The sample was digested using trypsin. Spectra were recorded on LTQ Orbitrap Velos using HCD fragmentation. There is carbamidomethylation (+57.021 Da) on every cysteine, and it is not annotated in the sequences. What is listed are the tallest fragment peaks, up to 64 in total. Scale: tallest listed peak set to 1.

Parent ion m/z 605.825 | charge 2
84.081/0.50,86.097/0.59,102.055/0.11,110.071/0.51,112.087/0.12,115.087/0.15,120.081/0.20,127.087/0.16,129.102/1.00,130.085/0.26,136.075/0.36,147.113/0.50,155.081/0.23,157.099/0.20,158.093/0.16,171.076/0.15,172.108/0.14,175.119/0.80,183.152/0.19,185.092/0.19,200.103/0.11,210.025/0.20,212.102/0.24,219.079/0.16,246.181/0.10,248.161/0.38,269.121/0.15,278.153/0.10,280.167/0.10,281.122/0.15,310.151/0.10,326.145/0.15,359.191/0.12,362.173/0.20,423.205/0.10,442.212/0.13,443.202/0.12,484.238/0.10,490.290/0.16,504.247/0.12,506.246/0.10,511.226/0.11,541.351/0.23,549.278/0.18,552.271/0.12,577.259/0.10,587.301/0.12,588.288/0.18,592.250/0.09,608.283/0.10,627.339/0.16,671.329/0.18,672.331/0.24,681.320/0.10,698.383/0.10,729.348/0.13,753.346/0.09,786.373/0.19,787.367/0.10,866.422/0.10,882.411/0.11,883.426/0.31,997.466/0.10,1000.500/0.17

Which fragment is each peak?
147.113 y(1) +K
248.161 y(2) +T
490.290 y(4) +LE
627.339 y(5) +H
698.383 y(6) +A
1000.500 y(9) +SNT
549.278 y(10) 2+ +P
129.102 y(1)-H2O
130.085 y(1)-NH3
359.191 y(3)-H2O
280.167 b(3)-H2O
183.152 a(2)
310.151 int. TAH
608.283 int. PSNTAH
84.081 imm. K-NH3
86.097 imm. L/I
102.055 imm. E
110.071 imm. H

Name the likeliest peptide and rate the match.
LPSNTAHLETK
Estimated confidence: 99%

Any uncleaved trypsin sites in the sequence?
There are none.

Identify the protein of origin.
Zinc finger protein castor homolog 1 (Casz1, Q9CWL2), residues 277 to 287.

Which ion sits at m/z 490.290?
Ion y(4) is the peak at m/z 490.290: the last 4 residues (LETK), charge 1+.

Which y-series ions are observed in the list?
y1, y2, y4, y5, y6, y9 and y10.